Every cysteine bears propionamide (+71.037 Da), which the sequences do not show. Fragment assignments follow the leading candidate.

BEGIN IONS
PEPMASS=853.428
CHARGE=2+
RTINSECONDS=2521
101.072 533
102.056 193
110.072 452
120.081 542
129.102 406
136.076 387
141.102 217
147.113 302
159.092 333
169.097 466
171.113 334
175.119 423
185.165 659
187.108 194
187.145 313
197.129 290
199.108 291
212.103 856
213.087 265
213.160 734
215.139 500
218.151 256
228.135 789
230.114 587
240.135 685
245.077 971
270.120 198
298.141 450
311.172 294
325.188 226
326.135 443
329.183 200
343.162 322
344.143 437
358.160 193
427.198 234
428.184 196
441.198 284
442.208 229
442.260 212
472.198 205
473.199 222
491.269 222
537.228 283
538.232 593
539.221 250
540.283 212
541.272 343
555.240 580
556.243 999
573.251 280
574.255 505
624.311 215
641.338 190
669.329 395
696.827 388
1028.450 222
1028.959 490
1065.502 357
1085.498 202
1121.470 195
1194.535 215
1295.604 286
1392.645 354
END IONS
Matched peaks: 213.16: b2, 185.17: a2, 120.08: Imm-F, 101.07: Imm-Q, 129.10: y1-18, 696.83: y12(2+), 1065.50: y9, 1392.65: y12, 159.09: Imm-W, 147.11: y1, 1295.60: y11, 218.15: y2, 1194.54: y10, 102.06: Imm-E
Best match: IVTPTEGDFDQWVAK
Estimated probability: 99%
Alternatives: none found
Calculated monoisotopic mass: 1704.8359 Da
Explained intensity: 23%
Cleavages seen: 7 of 14
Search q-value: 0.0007
Measured neutral mass: 1704.841 Da
Cleavage: one end was not made by the enzyme

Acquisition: Proteins were cut into peptides with trypsin. Analysis was carried out on Q Exactive.